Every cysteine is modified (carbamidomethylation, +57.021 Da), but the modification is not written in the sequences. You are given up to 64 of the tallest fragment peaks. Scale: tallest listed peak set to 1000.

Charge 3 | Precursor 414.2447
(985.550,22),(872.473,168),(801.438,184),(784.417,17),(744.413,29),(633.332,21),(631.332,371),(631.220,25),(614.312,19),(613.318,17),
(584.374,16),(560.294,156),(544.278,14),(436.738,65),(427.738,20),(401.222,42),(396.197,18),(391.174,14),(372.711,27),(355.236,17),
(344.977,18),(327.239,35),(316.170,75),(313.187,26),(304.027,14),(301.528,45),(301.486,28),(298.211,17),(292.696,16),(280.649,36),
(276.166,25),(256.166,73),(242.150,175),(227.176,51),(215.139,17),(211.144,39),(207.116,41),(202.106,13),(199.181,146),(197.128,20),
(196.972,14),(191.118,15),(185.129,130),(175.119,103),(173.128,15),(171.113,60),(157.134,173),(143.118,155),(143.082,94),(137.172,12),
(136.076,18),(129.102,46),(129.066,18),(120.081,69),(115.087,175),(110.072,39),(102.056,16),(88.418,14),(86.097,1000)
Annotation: 86.097 -> L/I immonium, 631.332 -> y5, 801.438 -> y7, 242.150 -> internal LAG, 115.087 -> a2, 157.134 -> internal AI-CO, 872.473 -> y8, 560.294 -> y4, 143.118 -> internal GI-CO, 199.181 -> internal IL-CO, 185.129 -> internal AI, 175.119 -> y1, 143.082 -> b2, 316.170 -> y5²⁺, 256.166 -> b3, 120.081 -> F immonium, 436.738 -> y8²⁺, 171.113 -> internal GI, 227.176 -> internal IL, 401.222 -> y7²⁺, 207.116 -> y3²⁺, 110.072 -> H immonium, 280.649 -> y4²⁺, 744.413 -> y6, 372.711 -> y6²⁺, 313.187 -> internal AGIA, 276.166 -> y2, 985.550 -> y9, 427.738 -> y8-H2O²⁺, 396.197 -> y3-NH3, 129.066 -> internal AG, 613.318 -> y5-H2O, 784.417 -> y7-NH3, 355.236 -> internal ILAG, 298.211 -> internal AIL
Possible sequences:
  AAILAGIAFHTR 0.99
Modified residues: none
Molecular formula: C57H93N17O14
Calculated monoisotopic mass: 1239.7088 Da
Error: +2.8 ppm
Protein match: Homoserine dehydrogenase (OGH68_24980, A0ABY6IKF8)
Position in protein: 207-218
Stretches of unproven order: none

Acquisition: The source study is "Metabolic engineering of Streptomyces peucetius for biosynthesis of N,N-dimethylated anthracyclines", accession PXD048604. The sample was prepared from Streptomyces peucetius subsp. caesius. Protease: trypsin. The peptide ions were fragmented by HCD; the mass spectrometer was Q Exactive HF.